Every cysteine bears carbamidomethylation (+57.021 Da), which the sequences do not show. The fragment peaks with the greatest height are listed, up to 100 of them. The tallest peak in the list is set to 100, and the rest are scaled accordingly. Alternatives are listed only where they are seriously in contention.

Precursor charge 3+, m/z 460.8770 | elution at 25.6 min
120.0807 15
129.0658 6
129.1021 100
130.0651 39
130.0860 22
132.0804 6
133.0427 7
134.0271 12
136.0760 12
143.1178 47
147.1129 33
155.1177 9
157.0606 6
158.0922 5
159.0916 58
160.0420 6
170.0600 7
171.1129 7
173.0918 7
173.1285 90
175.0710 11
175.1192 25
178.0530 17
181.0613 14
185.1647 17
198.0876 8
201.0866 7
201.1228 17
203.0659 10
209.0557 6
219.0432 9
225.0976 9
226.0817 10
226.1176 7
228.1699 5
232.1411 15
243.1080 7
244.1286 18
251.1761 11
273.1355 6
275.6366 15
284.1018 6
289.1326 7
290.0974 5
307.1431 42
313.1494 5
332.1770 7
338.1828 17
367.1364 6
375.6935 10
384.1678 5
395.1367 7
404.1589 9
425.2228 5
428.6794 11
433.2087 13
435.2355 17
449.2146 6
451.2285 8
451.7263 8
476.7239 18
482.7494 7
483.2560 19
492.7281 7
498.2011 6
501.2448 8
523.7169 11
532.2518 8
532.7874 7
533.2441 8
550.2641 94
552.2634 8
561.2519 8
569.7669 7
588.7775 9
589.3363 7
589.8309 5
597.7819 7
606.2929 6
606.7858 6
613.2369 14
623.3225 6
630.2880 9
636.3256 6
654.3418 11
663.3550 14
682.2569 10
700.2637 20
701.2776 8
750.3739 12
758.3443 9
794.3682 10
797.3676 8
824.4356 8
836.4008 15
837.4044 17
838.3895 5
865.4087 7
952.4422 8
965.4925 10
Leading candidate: QNWSDSIN(+0.98)KCK 99%
Formula: C57H89N17O21S | Matched intensity: 43% | Cleavages seen: 9 of 10 | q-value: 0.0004 | Protein match: C-type lectin domain-containing protein (LOC127366840, A0A8C4DX03) | Protein positions: 95-105 | Organism: Dicentrarchus labrax
Peak labels:
129.1021	y1-H2O
130.0860	y1-NH3
133.0427	C(cam) immonium
147.1129	y1
159.0916	W immonium
225.0976	b2-H2O
226.0817	b2-NH3
243.1080	b2
275.6366	y4^2
289.1326	y2-H2O
290.0974	internal SDS
307.1431	y2
332.1770	y5^2
375.6935	y6^2
404.1589	internal N(+0.98)KC
433.2087	y7^2
435.2355	y3
476.7239	y8^2
498.2011	b4-H2O
532.2518	y4-H2O
533.2441	y4-NH3
550.2641	y4
561.2519	y9-NH3^2
569.7669	y9^2
613.2369	b5-H2O
663.3550	y5
700.2637	b6-H2O
750.3739	y6
865.4087	y7
952.4422	y8

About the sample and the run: Sampled organism(s): Dicentrarchus labrax. Sample conditions: material: blood serum. Digestion: trypsin. Recorded on Orbitrap Exploris 480.